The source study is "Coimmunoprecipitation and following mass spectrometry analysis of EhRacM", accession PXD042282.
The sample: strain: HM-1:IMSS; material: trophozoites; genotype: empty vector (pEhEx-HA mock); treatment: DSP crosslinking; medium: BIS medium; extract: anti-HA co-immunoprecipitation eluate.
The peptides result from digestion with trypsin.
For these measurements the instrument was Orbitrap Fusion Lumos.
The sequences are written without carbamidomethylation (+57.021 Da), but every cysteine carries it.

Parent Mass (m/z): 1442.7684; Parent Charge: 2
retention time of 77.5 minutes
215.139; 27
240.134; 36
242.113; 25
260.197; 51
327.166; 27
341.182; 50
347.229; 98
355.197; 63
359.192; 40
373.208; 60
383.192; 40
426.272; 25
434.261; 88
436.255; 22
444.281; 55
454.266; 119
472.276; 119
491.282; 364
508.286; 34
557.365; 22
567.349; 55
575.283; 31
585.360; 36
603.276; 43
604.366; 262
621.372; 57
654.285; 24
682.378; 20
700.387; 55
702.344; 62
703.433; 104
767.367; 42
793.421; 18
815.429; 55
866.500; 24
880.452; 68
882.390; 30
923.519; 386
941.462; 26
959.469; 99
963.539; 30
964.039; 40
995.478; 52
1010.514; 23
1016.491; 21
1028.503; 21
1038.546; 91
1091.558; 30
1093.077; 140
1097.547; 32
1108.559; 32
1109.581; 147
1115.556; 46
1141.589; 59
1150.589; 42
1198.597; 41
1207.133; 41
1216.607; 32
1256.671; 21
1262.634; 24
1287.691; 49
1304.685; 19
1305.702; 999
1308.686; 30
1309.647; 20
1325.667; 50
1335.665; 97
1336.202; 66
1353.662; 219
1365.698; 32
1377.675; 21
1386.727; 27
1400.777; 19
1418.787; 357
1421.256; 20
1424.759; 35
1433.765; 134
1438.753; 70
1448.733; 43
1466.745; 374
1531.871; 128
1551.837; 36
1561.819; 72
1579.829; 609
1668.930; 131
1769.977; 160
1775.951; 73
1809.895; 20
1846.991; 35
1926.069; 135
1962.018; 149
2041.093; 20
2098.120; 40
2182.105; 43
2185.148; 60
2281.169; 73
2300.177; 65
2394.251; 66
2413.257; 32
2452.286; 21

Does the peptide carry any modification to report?
No reportable modification.

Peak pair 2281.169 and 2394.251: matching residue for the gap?
It works out to 113.082, which fits leucine or isoleucine (L/I) (residue mass 113.084).

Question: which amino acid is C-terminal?
Residue: lysine (K).

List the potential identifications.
{"LTGTVIDSGDGVTHIIPVADGYVIGSSIK": "high, 99%"}

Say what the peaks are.
260.197 y2 +IK | 347.229 y3 +S | 434.261 y4 +S | 491.282 y5 +G | 604.366 y6 +I | 703.433 y7 +V | 866.500 y8 +Y | 923.519 y9 +G | 1038.546 y10 +D | 1109.581 y11 +A | 1305.702 y13 +PV | 1418.787 y14 +I | 1531.871 y15 +I | 1668.930 y16 +H | 1769.977 y17 +T | 1926.069 y19 +GV | 963.539 y19++ | 2041.093 y20 +D | 2098.120 y21 +G | 2185.148 y22 +S | 1093.077 y22++ | 2300.177 y23 +D | 1150.589 y23++ | 2413.257 y24 +I | 1207.133 y24++ | 1256.671 y25++ +V | 215.139 b2 +LT | 373.208 b4 +GT | 472.276 b5 +V | 585.360 b6 +I | 700.387 b7 +D | 959.469 b10 +SGD | 1016.491 b11 +G | 1115.556 b12 +V | 1216.607 b13 +T | 1353.662 b14 +H | 1466.745 b15 +I | 1579.829 b16 +I | 1775.951 b18 +PV | 1846.991 b19 +A | 1962.018 b20 +D | 2182.105 b22 +GY | 1091.558 b22++ | 2281.169 b23 +V | 2394.251 b24 +I | 1287.691 y13-H2O | 1400.777 y14-H2O | 1141.589 y23-H2O++ | 355.197 b4-H2O | 454.266 b5-H2O | 567.349 b6-H2O | 682.378 b7-H2O | 941.462 b10-H2O | 1097.547 b12-H2O | 1198.597 b13-H2O | 1448.733 b15-H2O | 1561.819 b16-H2O | 444.281 a5 | 557.365 a6 | 1325.667 a14 | 1438.753 a15 | 1551.837 a16 | 1433.765 parent-H2O++ | 359.192 internal-TGTV | 383.192 internal-PVAD | 603.276 internal-PVADGY | 964.039 y19++ iso1